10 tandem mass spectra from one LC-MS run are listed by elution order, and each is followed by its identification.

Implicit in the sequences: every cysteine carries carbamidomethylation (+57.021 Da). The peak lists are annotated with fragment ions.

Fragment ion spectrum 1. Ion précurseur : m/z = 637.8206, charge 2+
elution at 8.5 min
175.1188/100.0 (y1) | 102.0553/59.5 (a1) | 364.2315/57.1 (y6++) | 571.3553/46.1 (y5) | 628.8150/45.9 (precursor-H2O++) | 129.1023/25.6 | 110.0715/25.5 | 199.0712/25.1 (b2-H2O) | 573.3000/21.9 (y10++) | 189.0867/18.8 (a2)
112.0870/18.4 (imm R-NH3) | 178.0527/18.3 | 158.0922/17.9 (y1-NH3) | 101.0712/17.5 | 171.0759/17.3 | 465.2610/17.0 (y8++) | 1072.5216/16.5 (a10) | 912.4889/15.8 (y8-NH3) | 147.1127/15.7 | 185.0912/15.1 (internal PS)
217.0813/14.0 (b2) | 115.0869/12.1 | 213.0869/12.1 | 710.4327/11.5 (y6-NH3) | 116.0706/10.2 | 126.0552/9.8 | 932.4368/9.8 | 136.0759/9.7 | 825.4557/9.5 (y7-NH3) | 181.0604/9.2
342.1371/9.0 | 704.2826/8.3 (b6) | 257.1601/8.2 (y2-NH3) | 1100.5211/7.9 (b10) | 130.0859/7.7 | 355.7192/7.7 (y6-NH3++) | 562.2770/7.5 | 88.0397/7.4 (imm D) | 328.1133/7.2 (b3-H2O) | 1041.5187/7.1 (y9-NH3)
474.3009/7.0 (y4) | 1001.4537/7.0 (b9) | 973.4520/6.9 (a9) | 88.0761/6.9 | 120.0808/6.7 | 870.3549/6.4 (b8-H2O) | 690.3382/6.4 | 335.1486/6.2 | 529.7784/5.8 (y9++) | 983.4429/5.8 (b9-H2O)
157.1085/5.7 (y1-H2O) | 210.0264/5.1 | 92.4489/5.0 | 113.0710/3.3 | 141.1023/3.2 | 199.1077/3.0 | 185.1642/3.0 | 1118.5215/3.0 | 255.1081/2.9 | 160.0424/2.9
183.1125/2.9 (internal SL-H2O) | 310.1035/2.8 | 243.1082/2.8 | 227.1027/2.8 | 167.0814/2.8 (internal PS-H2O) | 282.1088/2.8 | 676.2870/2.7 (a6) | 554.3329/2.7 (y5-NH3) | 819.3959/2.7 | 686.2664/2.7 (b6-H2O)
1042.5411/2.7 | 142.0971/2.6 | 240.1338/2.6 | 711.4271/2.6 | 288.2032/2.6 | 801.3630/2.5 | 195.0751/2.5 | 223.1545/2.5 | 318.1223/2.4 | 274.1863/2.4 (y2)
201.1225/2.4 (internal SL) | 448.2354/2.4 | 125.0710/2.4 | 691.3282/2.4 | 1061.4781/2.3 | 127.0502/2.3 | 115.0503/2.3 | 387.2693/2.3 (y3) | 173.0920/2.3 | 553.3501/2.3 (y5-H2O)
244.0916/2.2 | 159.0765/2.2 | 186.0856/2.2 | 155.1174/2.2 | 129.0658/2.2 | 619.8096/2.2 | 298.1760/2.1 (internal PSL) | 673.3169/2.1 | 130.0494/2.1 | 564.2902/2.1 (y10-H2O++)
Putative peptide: ESESDRPSLVR [almost certain]

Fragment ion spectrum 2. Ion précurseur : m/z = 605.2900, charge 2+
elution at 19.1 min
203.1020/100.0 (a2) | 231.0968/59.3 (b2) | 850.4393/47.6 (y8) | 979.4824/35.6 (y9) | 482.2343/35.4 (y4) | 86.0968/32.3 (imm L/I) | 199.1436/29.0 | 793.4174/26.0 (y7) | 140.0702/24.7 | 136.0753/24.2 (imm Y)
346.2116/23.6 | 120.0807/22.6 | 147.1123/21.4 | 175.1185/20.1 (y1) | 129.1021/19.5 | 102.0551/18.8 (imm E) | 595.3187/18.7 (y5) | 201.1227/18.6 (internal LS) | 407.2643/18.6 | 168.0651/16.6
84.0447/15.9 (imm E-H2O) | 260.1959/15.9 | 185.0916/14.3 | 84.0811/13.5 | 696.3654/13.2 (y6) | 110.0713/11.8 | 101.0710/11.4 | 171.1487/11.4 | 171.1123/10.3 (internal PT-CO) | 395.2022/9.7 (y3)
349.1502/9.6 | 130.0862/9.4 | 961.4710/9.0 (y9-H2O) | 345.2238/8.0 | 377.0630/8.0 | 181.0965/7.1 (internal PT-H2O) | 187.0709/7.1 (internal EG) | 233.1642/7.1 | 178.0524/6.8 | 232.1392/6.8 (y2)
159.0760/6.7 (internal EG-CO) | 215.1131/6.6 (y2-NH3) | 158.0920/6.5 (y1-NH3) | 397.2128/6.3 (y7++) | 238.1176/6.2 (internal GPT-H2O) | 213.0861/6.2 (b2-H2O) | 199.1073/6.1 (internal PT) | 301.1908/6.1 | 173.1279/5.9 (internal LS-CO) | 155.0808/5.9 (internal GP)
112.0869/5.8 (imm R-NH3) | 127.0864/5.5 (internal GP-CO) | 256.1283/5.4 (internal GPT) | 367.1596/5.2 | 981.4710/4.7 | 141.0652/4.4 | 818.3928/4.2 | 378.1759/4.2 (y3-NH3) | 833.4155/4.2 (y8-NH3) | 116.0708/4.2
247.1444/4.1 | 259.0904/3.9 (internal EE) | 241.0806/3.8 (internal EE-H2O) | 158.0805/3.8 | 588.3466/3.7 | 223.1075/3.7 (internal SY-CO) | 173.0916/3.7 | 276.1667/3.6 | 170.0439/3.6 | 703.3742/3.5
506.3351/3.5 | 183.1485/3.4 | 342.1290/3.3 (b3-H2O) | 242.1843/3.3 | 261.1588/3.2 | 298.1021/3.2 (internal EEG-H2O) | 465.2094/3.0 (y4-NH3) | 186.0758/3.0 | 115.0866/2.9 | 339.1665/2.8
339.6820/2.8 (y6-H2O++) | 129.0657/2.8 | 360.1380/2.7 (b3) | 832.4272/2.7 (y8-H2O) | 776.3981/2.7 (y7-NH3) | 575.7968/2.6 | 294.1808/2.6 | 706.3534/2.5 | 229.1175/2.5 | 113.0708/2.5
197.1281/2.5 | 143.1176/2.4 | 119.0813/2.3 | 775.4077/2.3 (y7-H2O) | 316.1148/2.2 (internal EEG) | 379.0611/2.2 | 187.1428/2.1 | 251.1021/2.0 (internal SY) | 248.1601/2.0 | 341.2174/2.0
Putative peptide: TEEGPTLSYGR [almost certain]

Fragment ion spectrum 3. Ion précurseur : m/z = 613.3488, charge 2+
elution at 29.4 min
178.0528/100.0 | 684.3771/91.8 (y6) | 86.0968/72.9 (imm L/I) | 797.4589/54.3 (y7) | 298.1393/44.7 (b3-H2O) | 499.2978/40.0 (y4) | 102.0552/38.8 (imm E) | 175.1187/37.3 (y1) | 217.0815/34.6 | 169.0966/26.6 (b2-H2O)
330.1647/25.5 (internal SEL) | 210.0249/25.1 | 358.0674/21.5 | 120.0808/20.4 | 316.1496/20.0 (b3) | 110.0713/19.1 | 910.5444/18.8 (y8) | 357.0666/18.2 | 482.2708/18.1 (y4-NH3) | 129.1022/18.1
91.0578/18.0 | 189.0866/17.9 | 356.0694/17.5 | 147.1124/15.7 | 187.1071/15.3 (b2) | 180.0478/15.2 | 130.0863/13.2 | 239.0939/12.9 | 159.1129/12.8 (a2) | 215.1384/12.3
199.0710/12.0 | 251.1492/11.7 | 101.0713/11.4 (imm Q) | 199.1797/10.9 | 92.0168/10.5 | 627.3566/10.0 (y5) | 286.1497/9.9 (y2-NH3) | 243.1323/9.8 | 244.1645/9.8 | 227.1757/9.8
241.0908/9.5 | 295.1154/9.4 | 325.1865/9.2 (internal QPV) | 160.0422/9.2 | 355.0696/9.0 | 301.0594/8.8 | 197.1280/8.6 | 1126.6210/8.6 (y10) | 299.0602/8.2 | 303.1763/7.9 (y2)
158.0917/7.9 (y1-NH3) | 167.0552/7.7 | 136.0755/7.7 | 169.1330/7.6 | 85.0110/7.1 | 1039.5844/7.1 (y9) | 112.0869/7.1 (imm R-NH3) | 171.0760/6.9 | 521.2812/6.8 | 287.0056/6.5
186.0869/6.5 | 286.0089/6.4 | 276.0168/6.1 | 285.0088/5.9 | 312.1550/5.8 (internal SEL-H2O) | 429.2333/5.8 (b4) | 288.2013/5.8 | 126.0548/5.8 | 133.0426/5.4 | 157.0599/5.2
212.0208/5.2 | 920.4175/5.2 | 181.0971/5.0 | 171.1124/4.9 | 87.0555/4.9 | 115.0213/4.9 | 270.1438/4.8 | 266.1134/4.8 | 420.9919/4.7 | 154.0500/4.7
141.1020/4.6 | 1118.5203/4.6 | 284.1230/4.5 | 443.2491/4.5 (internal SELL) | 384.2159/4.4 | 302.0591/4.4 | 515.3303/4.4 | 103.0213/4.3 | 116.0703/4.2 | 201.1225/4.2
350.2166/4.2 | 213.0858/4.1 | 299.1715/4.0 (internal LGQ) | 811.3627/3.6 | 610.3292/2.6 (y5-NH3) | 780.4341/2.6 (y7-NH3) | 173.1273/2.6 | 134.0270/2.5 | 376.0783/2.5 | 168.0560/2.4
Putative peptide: VSELLGQPVQR [highly likely]

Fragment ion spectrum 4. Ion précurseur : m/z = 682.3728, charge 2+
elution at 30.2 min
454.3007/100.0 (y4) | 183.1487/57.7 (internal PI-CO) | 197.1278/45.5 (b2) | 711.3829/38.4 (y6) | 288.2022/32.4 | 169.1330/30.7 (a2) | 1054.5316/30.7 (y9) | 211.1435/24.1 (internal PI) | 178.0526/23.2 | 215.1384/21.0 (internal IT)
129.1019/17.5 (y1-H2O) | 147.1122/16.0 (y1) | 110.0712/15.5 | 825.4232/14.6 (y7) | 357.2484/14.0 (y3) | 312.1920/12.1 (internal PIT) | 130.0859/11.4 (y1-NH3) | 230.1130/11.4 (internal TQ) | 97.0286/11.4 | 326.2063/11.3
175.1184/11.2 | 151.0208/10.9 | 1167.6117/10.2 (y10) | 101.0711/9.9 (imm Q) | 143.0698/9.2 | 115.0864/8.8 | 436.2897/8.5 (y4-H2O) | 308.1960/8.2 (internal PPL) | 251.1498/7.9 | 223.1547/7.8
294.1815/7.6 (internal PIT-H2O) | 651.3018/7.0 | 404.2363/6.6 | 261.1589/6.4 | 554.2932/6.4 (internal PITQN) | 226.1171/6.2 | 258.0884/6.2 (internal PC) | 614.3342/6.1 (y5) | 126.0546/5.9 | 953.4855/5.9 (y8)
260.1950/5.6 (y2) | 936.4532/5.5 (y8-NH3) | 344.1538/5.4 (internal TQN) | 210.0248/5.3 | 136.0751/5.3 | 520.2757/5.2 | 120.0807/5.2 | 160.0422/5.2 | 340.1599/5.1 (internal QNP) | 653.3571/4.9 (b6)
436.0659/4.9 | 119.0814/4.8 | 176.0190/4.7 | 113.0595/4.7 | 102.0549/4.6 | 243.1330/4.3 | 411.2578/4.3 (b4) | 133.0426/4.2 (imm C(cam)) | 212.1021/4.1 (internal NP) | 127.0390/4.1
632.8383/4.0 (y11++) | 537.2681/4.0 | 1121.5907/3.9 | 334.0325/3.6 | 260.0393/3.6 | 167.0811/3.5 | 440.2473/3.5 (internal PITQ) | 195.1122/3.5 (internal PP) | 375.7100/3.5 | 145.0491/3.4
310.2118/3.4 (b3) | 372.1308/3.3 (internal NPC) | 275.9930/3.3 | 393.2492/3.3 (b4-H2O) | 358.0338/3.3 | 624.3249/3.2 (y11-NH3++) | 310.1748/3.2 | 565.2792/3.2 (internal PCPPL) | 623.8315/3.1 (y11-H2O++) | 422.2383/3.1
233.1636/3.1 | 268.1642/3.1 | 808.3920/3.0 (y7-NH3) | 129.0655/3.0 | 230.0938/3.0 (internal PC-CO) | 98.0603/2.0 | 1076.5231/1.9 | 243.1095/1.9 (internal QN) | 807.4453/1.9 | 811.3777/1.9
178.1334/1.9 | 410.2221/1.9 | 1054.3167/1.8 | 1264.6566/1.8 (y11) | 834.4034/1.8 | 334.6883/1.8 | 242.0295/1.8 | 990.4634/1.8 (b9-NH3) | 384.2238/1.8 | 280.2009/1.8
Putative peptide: VPITQNPCPPLK [almost certain]

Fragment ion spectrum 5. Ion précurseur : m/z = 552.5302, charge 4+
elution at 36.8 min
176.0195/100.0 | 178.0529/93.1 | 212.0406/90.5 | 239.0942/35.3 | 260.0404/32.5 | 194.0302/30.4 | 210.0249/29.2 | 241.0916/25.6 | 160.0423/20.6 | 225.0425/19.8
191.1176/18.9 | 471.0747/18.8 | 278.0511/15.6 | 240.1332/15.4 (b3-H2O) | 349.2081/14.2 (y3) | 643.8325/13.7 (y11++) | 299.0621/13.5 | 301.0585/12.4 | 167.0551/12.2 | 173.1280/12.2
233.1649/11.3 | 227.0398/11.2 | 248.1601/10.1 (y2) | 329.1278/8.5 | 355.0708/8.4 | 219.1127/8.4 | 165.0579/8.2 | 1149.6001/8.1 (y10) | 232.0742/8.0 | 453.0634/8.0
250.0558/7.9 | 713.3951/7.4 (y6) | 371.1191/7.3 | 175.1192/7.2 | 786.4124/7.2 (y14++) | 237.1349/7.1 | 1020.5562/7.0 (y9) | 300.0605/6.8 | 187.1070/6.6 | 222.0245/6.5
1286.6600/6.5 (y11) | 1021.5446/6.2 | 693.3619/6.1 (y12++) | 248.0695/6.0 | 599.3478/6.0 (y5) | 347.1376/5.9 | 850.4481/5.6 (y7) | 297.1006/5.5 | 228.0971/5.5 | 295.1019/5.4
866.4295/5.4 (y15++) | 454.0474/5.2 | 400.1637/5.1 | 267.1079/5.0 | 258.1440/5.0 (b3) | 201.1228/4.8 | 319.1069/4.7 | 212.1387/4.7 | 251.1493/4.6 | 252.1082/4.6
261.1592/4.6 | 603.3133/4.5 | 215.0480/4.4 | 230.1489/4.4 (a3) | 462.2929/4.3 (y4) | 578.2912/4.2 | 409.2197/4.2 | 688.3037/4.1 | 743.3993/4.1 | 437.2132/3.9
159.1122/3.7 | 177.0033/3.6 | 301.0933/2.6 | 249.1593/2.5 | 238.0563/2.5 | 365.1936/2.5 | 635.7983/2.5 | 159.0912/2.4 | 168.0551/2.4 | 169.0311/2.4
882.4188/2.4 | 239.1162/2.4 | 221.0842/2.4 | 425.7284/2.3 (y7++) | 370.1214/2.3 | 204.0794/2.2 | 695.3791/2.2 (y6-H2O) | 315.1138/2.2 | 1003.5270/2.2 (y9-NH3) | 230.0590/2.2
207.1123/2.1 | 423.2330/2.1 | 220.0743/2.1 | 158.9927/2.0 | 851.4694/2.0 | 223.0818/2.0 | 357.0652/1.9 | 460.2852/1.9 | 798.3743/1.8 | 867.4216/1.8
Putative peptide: GSLFACSVVHEGLHNHLTTK [highly likely]

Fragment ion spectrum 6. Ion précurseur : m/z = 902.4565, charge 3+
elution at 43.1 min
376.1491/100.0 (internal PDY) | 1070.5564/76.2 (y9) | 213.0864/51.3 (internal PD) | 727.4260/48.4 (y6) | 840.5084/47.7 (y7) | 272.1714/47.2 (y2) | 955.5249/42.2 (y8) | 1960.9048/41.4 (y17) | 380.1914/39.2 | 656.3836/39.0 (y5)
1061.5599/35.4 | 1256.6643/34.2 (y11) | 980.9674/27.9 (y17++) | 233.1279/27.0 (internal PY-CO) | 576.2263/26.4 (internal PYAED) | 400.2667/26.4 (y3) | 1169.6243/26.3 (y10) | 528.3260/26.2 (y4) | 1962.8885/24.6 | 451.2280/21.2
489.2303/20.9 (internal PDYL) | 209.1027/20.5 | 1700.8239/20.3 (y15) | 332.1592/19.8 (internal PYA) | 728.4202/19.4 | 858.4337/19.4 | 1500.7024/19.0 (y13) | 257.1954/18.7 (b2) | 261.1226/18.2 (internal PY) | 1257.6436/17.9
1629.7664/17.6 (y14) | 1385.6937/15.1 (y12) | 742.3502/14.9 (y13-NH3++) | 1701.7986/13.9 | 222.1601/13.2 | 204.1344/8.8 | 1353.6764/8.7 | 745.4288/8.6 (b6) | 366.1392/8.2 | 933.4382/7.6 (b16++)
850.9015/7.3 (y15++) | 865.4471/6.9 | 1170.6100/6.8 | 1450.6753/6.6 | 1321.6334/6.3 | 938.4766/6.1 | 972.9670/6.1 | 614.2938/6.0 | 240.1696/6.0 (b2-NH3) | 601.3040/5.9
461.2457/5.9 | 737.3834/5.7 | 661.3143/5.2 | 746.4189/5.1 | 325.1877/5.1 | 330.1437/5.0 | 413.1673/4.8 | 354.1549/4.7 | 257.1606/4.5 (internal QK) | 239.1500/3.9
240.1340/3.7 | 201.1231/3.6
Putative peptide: KKPDYLPYAEDESVDDLAQQKPR [highly likely]
Probable co-eluting peptide: LEHAYQPVQFEGSLGK [z=2] - y2 204.1344, b3 380.1914, b4 451.2280, b5 614.2938, y7 737.3834, b8 938.4766, y10 1061.5599

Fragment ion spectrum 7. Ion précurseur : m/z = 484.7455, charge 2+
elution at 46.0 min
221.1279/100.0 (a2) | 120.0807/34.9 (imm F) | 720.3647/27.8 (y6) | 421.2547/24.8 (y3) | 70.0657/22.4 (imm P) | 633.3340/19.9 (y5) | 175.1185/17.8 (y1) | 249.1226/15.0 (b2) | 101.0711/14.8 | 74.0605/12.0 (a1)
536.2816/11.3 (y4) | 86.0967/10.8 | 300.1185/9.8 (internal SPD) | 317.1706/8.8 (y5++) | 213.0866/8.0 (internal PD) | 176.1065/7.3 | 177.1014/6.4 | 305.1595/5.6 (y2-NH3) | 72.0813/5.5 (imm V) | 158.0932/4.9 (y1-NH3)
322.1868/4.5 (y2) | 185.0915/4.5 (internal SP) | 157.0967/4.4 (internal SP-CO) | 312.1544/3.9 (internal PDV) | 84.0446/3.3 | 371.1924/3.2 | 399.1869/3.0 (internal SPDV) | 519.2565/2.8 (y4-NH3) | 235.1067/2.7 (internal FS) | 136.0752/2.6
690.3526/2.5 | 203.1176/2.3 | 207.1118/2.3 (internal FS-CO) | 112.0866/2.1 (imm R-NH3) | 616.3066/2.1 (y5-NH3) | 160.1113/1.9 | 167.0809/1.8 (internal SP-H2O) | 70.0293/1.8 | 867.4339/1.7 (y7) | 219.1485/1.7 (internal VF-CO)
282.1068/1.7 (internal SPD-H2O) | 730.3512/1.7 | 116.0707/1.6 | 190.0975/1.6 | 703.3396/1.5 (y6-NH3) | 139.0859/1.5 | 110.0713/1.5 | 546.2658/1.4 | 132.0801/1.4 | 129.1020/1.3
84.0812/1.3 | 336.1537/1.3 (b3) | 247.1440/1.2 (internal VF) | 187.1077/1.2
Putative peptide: TFSPDVFR [almost certain]

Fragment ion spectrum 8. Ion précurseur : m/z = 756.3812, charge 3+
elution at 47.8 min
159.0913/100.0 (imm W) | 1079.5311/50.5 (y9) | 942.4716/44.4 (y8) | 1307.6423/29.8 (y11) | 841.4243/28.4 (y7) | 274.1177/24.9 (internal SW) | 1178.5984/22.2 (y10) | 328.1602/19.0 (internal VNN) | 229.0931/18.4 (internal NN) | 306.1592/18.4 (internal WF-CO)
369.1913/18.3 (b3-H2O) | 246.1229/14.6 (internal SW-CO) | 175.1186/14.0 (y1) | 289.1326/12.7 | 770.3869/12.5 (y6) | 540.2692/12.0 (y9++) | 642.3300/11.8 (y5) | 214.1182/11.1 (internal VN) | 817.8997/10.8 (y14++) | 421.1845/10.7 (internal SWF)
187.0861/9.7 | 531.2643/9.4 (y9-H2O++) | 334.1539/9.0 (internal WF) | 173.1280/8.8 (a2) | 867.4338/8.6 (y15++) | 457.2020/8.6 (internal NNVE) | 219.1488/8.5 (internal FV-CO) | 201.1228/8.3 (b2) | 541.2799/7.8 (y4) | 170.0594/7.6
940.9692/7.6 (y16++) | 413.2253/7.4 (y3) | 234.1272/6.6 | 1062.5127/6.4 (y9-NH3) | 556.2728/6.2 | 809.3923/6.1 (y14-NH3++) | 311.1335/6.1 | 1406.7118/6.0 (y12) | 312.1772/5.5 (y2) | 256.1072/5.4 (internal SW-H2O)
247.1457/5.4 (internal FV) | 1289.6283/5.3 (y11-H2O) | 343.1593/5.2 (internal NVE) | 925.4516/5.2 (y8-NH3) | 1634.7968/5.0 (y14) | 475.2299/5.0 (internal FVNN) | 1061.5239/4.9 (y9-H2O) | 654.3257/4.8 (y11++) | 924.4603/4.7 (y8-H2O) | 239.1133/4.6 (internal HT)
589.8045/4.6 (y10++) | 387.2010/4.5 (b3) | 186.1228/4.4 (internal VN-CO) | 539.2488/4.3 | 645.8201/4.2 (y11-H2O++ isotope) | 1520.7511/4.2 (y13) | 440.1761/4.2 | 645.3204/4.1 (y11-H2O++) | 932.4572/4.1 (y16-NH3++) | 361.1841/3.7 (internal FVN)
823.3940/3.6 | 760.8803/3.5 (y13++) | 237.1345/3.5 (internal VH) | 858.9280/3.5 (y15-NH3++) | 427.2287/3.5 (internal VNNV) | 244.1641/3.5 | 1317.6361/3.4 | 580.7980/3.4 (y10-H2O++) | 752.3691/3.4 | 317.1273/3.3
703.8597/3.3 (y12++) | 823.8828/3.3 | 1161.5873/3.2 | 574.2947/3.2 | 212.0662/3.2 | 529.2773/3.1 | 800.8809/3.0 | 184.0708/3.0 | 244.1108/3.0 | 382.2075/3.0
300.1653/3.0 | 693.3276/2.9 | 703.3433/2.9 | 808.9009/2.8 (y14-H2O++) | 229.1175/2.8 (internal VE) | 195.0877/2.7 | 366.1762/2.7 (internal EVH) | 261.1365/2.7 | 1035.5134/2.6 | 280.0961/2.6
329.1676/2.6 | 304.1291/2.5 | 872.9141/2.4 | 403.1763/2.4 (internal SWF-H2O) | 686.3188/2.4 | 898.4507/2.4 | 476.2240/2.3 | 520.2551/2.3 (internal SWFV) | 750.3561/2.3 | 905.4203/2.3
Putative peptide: ISWFVNNVEVHTAQTQTHR [almost certain]

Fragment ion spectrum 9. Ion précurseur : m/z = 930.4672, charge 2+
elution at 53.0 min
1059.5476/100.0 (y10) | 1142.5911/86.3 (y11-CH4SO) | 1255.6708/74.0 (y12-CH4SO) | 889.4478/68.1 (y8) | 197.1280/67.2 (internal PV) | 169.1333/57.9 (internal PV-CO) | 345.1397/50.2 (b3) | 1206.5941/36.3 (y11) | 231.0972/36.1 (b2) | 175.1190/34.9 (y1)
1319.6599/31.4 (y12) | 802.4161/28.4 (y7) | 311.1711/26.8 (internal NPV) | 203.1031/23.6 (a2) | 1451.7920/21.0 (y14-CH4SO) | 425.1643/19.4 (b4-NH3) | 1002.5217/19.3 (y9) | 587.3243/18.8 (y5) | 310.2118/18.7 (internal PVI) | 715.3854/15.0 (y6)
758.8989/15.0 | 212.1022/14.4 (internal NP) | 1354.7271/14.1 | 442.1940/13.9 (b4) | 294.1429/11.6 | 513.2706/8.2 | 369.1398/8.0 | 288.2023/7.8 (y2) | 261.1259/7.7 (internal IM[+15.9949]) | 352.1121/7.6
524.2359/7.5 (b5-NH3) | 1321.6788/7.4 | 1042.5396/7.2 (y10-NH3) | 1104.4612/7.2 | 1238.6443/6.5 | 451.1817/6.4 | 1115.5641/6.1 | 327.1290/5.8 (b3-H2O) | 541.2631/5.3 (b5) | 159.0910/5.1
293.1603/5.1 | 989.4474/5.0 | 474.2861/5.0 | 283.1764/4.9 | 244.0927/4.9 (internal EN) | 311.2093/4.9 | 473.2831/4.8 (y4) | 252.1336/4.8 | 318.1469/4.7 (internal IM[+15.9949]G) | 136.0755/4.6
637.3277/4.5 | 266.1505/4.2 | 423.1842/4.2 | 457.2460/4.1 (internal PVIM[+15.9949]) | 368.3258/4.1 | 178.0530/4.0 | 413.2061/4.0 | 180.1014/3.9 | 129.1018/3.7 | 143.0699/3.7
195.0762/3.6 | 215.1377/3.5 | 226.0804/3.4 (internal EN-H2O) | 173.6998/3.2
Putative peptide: TENPVIM[+15.9949]GLSSQNGQLR [almost certain]

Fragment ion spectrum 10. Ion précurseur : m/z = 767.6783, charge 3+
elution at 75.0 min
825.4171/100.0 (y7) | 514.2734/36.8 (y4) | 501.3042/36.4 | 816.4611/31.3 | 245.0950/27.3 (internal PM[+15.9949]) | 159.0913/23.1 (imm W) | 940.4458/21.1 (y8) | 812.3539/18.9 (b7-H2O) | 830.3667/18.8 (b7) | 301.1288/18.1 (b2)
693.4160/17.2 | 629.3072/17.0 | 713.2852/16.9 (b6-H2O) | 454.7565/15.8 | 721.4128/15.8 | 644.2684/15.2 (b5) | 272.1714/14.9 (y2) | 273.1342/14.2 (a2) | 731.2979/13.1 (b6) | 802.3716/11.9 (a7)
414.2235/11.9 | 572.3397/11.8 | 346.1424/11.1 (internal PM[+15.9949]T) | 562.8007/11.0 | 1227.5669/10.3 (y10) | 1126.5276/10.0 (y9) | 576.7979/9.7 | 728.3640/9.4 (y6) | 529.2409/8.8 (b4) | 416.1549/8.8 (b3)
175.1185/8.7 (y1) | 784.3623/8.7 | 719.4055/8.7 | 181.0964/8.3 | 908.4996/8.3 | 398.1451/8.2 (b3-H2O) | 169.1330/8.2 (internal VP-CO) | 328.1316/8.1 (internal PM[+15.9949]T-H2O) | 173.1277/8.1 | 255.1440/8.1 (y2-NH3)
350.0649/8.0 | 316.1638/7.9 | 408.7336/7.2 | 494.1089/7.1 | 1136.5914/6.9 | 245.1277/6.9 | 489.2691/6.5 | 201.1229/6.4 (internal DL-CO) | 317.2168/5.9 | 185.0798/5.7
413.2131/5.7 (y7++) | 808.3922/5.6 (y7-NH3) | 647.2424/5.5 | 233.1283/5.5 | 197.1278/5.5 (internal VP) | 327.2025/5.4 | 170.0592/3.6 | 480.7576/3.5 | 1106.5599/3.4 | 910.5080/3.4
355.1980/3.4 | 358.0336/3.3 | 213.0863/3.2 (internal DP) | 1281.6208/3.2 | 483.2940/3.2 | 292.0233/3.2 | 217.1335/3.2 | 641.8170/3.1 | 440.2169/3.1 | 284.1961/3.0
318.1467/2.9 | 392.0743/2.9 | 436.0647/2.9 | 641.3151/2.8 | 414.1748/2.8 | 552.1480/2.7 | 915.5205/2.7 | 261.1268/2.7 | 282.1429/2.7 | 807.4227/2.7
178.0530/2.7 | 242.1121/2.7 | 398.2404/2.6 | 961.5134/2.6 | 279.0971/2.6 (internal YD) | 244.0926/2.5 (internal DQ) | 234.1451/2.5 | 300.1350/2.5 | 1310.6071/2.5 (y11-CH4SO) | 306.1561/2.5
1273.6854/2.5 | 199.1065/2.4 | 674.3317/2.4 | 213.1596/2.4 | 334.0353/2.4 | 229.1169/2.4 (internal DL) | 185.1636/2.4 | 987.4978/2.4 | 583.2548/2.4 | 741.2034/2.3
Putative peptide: HYDLDSVPM[+15.9949]TWDPVDQNPR [almost certain]

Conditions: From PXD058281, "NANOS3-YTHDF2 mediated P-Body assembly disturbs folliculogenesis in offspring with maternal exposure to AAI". Derived from Mus musculus. The study asks how maternal exposure to aristolochic acid I disturbs P-body assembly and RNA metabolism in neonatal mouse oocytes during primordial follicle formation. DDX6 immunoprecipitation followed by mass spectrometry was used to identify RNA-processing proteins associated with this P-body core component. The sample: extract: DDX6 immunoprecipitation. Proteins were subjected to digestion with trypsin. Spectra were recorded on Q Exactive HF using HCD fragmentation.